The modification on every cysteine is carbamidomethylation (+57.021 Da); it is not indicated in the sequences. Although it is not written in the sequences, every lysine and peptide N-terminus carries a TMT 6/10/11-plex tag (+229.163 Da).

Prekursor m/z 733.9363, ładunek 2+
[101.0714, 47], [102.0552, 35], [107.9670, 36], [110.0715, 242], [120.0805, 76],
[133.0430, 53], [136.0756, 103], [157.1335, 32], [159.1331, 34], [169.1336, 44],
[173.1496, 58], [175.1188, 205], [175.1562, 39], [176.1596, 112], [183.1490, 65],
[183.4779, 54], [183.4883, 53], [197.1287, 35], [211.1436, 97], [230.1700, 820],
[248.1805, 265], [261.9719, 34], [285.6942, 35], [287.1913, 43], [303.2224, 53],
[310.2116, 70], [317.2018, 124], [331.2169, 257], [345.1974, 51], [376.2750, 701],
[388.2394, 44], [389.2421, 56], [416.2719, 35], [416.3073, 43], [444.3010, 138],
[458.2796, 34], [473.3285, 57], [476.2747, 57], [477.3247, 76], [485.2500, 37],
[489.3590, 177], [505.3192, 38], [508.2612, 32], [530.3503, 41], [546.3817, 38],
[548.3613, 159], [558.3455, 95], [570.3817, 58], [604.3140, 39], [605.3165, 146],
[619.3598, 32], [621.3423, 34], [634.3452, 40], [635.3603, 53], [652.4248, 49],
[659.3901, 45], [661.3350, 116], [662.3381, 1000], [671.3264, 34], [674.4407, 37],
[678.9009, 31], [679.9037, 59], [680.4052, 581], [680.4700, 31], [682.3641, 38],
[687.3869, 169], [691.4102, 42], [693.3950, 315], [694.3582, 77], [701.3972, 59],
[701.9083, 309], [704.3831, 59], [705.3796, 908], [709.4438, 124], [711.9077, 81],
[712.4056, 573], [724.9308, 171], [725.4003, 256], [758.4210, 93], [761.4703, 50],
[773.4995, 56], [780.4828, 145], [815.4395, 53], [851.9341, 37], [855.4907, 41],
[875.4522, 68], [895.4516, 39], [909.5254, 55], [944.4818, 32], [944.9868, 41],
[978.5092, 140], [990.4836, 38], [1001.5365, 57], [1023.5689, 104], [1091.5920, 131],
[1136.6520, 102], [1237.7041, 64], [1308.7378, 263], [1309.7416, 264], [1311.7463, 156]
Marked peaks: {"imm. E": 102.0552, "imm. Y": 136.0756, "whole tag": 230.1700, "a1+": 303.2224, "b1+": 331.2169, "y1+": 376.2750, "a2+": 416.3073, "b2+": 444.3010, "y2+": 489.3590, "a3+": 530.3503, "b3+": 558.3455, "y3+": 652.4248, "a4+": 659.3901, "b4+": 687.3869, "y4+": 709.4438, "precursor-H2O++": 724.9308, "b5+": 758.4210, "y5+": 780.4828, "b6+": 815.4395, "y6+": 909.5254, "b7+": 978.5092, "y7+": 1023.5689, "b8+": 1091.5920, "y8+": 1136.6520}
Matches: {"TLNEAGYLK": "confident, 99%"}
Elemental formula: C61[13C]8H113N13[15N]2O19 | Calculated mass: 1465.8546 Da | Precursor error: +2.3 ppm | Explained intensity: 30% | Protein's organism: Oceanidesulfovibrio marinus | Observed mass: 1465.858 Da | Order taken from the database: none

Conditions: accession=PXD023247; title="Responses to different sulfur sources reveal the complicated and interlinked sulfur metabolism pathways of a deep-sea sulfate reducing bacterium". Species sampled: Oceanidesulfovibrio marinus. Sample conditions: run type: fraction series; strain: CS1; material: cells. The peptides come from proteins digested with trypsin. How were the spectra acquired? On Q Exactive Plus, using HCD.